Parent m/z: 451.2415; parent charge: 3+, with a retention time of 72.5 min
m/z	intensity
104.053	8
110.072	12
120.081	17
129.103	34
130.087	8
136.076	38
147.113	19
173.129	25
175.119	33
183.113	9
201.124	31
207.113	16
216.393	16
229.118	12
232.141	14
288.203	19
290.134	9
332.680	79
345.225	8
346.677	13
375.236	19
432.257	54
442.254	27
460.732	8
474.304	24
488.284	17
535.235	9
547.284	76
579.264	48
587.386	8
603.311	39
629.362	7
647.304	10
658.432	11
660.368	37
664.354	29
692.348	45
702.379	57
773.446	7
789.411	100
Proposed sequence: VFLNAM[Oxidation]LDREK (medium)
Precursor neutral mass: 1350.703 Da
Labelled peaks:
104.05 Imm-M
120.08 Imm-F
129.10 y1-H2O
130.09 y1-NH3
147.11 y1
432.26 y3
547.28 y4
660.37 y5
664.35 a6
692.35 b6

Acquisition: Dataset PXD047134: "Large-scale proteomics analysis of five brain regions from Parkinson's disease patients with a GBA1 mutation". The sample is from Homo sapiens. Recorded for this sample: material: brain tissue; clinical group: idiopathic Parkinson's disease. For digestion, trypsin was used. Instrument = Q Exactive HF; fragmentation = HCD.